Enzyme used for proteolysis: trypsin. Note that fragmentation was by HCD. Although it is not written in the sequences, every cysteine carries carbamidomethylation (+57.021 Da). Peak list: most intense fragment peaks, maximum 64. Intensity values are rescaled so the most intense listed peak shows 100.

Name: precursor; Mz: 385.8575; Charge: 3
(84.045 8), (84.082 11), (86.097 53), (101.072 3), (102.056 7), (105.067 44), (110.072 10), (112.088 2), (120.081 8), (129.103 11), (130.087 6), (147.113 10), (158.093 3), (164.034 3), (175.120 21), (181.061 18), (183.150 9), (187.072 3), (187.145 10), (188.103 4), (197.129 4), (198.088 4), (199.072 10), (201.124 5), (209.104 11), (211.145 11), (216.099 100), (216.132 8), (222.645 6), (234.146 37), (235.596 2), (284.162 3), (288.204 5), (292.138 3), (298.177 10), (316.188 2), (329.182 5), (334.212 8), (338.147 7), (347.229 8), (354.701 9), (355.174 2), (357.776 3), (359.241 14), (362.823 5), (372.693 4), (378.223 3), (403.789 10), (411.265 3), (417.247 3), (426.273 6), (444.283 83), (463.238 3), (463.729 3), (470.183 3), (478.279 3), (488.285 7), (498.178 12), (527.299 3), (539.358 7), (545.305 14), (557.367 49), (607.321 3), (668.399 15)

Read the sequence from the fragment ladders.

The neutral mass is 1154.551 Da for the 3+ precursor at m/z 385.8575.

Series: y; read from: C-terminus; start: water plus a proton (19.018):
y1 175.120: +156.102 = R
y2 288.204: +113.084 = L/I
y3 359.241: +71.037 = A
y4 488.285: +129.044 = E
y5 545.305: +57.020 = G
The last y ion falls 610.25 short of MH+, which corresponds to an unresolved gap

b ions in order from the N-terminus, measured from a proton (1.007):
b2 209.104: +208.097 = a gap that fits A + H (order open)
b3 338.147: +129.043 = E
b4 498.178: +160.031 = C(+57.02)

Between the cleavages of b 498.178 and y 545.305, by the precursor mass: 113.08 = L/I

These singly charged ions give only part of the sequence: [208.097]ECLGEALR. Each L may be isoleucine.

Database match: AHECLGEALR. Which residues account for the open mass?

- AH: calculated 208.096, observed 208.097
Total: 1154.550 Da calculated, 1154.551 Da from the precursor.

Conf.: high, 99%
Fragment annotation: 86.097 (Imm-L/I); 175.120 (y1); 545.305 (y5); 359.241 (y3); 498.178 (b4); 209.104 (b2); 110.072 (Imm-H); 84.045 (Imm-E-H2O); 488.285 (y4); 338.147 (b3); 102.056 (Imm-E); 288.204 (y2); 158.093 (y1-NH3); 470.183 (a4); 527.299 (y5-H2O); 112.088 (Imm-R-NH3)